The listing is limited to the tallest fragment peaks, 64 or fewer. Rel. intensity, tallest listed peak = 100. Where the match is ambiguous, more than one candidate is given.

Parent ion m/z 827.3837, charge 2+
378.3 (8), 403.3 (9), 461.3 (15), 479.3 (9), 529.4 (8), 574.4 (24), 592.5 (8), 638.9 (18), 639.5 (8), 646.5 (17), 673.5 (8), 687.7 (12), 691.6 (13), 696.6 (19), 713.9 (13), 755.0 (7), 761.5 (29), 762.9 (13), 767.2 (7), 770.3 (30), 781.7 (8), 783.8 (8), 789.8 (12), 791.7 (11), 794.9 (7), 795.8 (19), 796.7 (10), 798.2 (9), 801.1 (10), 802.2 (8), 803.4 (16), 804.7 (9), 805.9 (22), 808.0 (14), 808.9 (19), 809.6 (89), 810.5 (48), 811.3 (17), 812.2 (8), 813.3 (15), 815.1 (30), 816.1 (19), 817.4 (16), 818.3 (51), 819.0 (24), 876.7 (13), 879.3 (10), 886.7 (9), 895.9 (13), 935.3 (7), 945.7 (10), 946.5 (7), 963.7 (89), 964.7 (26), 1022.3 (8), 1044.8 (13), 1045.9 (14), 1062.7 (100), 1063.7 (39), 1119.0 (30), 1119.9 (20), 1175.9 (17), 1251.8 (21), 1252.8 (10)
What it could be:
#1 DFDTIVSDDKDGAQK (0.99)
Modifications: none
Calculated monoisotopic mass: 1652.7530 Da
Mass error: -0.1 ppm
Explained intensity: 45%
From protein: RNA-binding protein 8A (SELMODRAFT_100512, D8RS01)
Observed mass: 1652.753 Da
Stretches of unproven order: K10-D11, G12-K15
Peak identities:
378.3 → b3
403.3 → y4
461.3 → b4-H2O
479.3 → b4
574.4 → b5-H2O
592.5 → b5
646.5 → y6
673.5 → b6-H2O
691.6 → b6
696.6 → y13++
761.5 → y7
770.3 → y14++
818.3 → p-H2O++
876.7 → y8
963.7 → y9
964.7 → y9 M+1
1062.7 → y10
1063.7 → y10 M+1
1175.9 → y11
1251.8 → b11
1252.8 → b11 M+1

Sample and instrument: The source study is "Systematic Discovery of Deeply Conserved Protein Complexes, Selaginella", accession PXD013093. Species of origin: Selaginella moellendorffii. Sample conditions: run type: fraction series; material: green tissue; extract: native protein extract, size exclusion chromatography; fraction: SEC fraction 26. Proteins were cut into peptides with trypsin. What were the spectra measured on? Orbitrap Fusion Lumos. Fragment m/z values are accurate only to about 0.5.